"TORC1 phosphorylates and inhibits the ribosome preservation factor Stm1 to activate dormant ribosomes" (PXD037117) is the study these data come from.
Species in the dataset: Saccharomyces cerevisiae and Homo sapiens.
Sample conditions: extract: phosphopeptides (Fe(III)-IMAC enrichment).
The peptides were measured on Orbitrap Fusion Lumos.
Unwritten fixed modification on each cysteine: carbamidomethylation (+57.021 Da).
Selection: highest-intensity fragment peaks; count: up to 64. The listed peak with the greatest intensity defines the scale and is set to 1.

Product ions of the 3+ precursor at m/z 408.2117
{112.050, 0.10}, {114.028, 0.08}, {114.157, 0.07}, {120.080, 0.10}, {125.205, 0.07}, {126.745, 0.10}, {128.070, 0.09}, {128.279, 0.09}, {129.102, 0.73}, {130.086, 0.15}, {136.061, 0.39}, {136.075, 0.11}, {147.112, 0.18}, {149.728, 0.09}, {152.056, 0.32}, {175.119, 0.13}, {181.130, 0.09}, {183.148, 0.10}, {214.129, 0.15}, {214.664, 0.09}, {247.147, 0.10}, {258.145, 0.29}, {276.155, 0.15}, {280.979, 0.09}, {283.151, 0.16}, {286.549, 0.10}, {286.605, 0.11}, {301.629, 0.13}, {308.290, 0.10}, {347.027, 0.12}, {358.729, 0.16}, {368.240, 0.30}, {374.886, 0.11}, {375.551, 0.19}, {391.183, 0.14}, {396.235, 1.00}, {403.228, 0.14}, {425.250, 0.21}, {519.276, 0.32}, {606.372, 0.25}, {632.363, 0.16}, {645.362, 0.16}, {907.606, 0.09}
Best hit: RGS(+79.97)IPLKDEK
Conf.: near certain, 99%
Modifications: phosphorylation on S3; Molecular formula: C49H88N15O19P; Calculated mass: 1221.6119 Da; Precursor mass error: +1.2 ppm; Explained intensity: 53%; Backbone bonds with an ion: 6 of 9; Observed mass: 1221.613 Da
Ions assigned:
- 129.102: y1-H2O
- 130.086: y1-NH3
- 147.112: y1
- 214.129: b2
- 247.147: b5-H3PO4^2
- 258.145: y2-H2O
- 276.155: y2
- 283.151: b3-H3PO4
- 375.551: precursor-H3PO4^3
- 391.183: y3
- 396.235: b4-H3PO4
- 425.250: b8-H3PO4^2
- 519.276: y4
- 606.372: b6-H3PO4
- 632.363: y5